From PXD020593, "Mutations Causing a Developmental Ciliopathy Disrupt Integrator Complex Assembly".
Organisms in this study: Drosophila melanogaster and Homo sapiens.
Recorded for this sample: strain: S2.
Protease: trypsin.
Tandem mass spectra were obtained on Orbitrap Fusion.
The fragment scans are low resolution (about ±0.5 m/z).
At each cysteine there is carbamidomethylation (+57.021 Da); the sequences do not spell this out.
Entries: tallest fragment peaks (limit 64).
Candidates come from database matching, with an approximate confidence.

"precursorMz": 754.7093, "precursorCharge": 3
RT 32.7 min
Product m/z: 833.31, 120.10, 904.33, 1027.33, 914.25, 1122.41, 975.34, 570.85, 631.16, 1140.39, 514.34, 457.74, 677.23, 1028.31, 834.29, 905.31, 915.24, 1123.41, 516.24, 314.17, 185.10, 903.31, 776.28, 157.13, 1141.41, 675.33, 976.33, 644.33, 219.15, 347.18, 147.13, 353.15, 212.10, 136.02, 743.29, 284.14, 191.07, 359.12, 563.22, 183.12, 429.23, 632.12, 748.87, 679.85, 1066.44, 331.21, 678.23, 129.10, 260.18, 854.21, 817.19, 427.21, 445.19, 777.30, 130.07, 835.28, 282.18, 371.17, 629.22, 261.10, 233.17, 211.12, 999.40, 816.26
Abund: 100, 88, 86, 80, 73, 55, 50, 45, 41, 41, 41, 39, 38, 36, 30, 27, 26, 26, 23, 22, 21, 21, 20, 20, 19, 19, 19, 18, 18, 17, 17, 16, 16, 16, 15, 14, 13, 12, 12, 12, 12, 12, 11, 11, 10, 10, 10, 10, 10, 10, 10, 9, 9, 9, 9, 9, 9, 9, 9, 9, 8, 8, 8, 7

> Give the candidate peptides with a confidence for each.
AIELQPNFPDAYCNLANALK
Certainty: 99%

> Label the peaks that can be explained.
imm. F 120.10 | y1-H2O 129.10 | imm. Y 136.02 | y1 147.13 | a2 157.13 | b2 185.10 | y2 260.18 | b3 314.17 | y3 331.21 | b4 427.21 | y4 445.19 | y5 516.24 | b10++ 563.22 | y6 629.22 | y12++ 675.33 | y7 743.29 | b14++ 817.19 | y8 903.31 | y17++ 975.34 | y9 1066.44

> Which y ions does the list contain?
y1, y2, y3, y4, y5, y6, y7, y8, y9, y12 and y17.

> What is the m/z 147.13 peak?
m/z 147.13 is y1: the last residue (K), charge 1+.

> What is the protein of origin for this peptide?
UDP-N-acetylglucosamine--peptide N-acetylglucosaminyltransferase 110 kDa subunit (sxc, Q7KJA9, Drosophila melanogaster), residues 314 to 333.

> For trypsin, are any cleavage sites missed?
No, none.